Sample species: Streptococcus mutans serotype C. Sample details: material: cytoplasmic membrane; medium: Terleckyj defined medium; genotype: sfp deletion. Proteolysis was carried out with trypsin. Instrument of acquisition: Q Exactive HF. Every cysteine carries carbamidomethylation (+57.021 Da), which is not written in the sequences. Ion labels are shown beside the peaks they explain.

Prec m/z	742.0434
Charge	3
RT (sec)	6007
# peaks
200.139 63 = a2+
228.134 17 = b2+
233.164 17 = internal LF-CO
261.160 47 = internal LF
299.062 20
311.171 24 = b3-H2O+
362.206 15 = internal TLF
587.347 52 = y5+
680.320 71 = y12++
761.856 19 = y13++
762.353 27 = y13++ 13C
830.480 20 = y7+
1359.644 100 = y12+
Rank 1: NLTLFLYPDDSDKN[+0.9840]GELLR, probability 90%
PTMs: deamidation on N14; Molecular formula: C99H154N24O34; Matched intensity: 96%; Source protein: Alpha-1,4 glucan phosphorylase (glgP, A0AAX1K2T9); Protein's organism: Streptococcus mutans; Precursor neutral mass: 2223.108 Da; Order taken from the database: N1-L2, T3-L6, P8-D12, K13-N14, G15-R19